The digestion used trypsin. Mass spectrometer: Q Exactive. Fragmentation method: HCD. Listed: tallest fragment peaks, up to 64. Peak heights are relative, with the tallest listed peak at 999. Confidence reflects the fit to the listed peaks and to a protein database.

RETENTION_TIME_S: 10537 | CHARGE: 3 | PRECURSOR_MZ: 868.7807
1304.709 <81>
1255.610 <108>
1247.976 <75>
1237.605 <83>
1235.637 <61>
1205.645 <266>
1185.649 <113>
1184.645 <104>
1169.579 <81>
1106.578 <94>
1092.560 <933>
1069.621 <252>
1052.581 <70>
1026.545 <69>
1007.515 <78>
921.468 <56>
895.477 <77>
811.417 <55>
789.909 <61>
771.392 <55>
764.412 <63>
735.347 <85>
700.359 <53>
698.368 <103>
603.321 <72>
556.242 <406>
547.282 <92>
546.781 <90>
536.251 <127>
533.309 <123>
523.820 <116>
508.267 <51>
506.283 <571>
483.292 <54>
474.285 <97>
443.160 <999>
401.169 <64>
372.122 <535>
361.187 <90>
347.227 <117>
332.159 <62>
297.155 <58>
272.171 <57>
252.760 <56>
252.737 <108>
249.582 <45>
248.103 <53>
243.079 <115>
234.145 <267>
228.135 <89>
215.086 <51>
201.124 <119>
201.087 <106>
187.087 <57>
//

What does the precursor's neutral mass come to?
Result 2603.320 Da; calc: (m/z − 1.00728) × 3.

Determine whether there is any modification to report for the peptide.
Yes, list cyclisation to pyroglutamate on the N-terminus.

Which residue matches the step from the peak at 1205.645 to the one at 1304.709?
Subtraction gives 99.064, which matches the residue mass of valine (V) (99.068).

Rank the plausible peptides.
[Gln->pyro-Glu]-QMEALLQSVTDTVLPFLNDPHPR (very likely, 90%)

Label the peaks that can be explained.
* 201.087 = int EA
* 201.124 = int VT
* 215.086 = a2
* 228.135 = int LN
* 243.079 = b2
* 272.171 = y2
* 372.122 = b3
* 443.160 = b4
* 506.283 = y4
* 546.781 = y9++
* 547.282 = y9++ 13C
* 556.242 = b5
* 603.321 = y10++
* 735.347 = y6
* 811.417 = y14++
* 1092.560 = y9
* 1205.645 = y10
* 1304.709 = y11

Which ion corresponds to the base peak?
Peak m/z 443.160 -> b4: the first 4 residues (QMEA), charge 1+.

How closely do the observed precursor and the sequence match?
Theoretical m/z = 868.7757, thus error = +5.7 ppm.

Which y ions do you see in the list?
y2, y4, y6, y9, y10, y11 and y14.

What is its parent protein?
Importin-5 (NEMVEDRAFT_v1g235624, A7SKV7), residues 376 to 398.